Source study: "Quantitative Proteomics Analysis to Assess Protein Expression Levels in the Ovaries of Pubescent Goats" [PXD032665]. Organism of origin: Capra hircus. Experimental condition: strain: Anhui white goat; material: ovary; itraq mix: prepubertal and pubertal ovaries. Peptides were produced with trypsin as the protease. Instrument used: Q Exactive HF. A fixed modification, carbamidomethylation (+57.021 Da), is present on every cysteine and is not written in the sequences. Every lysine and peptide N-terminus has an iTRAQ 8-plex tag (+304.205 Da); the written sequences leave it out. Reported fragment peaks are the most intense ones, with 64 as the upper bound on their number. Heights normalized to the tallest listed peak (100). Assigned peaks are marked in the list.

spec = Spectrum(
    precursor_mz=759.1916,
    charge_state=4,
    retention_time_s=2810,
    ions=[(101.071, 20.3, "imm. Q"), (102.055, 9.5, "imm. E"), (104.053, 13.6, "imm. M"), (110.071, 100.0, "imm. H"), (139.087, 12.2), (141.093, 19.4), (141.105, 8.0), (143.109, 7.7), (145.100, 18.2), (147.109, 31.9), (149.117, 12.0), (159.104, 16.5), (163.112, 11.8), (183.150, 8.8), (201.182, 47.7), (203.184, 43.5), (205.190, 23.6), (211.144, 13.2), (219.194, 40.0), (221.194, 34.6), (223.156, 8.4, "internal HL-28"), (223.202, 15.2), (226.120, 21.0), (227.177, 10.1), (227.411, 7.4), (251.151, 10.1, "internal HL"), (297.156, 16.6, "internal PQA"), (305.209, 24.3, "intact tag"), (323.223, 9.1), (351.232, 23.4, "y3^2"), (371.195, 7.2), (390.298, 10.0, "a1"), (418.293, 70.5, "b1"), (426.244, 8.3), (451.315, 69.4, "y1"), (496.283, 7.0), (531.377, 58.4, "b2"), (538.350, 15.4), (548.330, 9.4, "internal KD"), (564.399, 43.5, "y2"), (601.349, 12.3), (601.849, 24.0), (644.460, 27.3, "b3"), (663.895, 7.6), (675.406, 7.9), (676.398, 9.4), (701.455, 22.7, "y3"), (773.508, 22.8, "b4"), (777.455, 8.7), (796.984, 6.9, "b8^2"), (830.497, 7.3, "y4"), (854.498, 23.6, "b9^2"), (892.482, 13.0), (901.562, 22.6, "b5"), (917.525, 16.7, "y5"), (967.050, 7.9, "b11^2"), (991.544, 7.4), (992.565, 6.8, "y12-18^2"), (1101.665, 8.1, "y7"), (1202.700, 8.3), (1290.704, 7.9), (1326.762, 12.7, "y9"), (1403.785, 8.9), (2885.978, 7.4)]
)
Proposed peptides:
1. LILEQMQKDPQALSEHLK: secure
Formula: C114[13C]21H229N34[15N]3O38S; Calculated monoisotopic mass: 3032.7461 Da; Precursor mass error: -2.9 ppm; Bonds covered: 13 of 17; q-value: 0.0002; From protein: Stress-induced-phosphoprotein 1 (STIP1, A0A452E5N4); Residues: 506-523; Species: Capra hircus; Observed mass: 3032.737 Da; Order not fixed by the main ion series: M6-K8, P10-Q11, A12-L13